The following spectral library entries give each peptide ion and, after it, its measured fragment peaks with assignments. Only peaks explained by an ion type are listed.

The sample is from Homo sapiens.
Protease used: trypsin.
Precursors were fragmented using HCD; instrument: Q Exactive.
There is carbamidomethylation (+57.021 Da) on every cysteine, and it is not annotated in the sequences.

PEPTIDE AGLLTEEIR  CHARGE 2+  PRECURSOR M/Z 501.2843
- 86.097, 100 <imm L/I>
- 129.066, 7 <b(2)>
- 143.117, 7 <int. GL-CO>
- 158.092, 2 <y(1)-NH3>
- 171.112, 4 <int. GL>
- 175.118, 16 <y(1)>
- 187.143, 3 <int. LT-CO>
- 197.127, 8 <int. LT-H2O>
- 199.180, 9 <int. LL-CO>
- 214.154, 4 <a(3)>
- 215.138, 4 <int. LT>
- 227.174, 2 <int. LL>
- 231.097, 3 <int. TE>
- 242.149, 28 <b(3)>
- 271.176, 5 <y(2)-NH3>
- 288.202, 22 <y(2)>
- 360.138, 3 <int. TEE>
- 371.706, 3 <y(6)-H2O²⁺>
- 417.245, 7 <y(3)>
- 428.250, 3 <y(7)-H2O²⁺>
- 473.224, 2 <int. LTEE>
- 528.271, 3 <y(4)-H2O>
- 546.285, 17 <y(4)>
- 647.334, 75 <y(5)>
- 742.400, 5 <y(6)-H2O>
- 760.417, 44 <y(6)>
- 873.493, 3 <y(7)>
- 930.515, 3 <y(8)>
Assignment confidence: high